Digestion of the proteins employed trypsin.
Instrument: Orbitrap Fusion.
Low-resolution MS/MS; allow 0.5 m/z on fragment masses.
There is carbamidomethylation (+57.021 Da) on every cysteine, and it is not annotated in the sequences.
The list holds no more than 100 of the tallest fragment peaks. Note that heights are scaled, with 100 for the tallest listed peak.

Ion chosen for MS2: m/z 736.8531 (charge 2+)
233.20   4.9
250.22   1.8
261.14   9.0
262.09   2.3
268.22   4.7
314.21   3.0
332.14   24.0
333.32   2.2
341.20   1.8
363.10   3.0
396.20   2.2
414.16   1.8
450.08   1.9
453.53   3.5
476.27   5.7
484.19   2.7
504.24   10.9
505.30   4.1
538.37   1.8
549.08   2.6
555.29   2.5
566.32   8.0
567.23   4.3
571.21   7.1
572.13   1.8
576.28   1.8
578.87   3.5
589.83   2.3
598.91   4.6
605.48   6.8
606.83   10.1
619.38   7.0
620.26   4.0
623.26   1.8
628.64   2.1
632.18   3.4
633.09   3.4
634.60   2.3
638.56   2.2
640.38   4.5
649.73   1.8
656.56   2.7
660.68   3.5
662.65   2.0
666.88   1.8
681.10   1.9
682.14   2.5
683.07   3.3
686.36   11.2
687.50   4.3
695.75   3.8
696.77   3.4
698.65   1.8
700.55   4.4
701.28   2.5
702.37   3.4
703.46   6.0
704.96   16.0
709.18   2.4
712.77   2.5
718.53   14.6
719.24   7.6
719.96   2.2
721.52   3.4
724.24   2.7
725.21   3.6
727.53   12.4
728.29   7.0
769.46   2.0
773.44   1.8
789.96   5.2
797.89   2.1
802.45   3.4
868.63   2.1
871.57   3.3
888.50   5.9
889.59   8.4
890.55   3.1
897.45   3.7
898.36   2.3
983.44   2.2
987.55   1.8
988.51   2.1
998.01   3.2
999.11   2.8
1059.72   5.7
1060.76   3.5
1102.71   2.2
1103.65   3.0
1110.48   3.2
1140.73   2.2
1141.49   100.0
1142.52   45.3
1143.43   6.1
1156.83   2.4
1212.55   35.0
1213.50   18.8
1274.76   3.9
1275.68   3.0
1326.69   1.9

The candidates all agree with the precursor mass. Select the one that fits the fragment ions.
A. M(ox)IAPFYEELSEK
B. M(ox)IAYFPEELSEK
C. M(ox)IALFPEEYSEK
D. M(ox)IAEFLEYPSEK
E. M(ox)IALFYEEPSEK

A, sequence M(ox)IAPFYEELSEK. Totals of matched b and y ions: 14 for A, 12 for B, 9 for C, 11 for D and 10 for E.

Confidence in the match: secure, 99%
Fragment matches:
a2: 233.20
b2: 261.14
b3-H2O: 314.21
b3: 332.14
y3: 363.10
y4: 476.27
b5: 576.28
y10++: 606.83
y7: 897.45
y7 iso1: 898.36
b9: 1110.48
y9: 1141.49
y9 iso1: 1142.52
y10: 1212.55
y10 iso1: 1213.50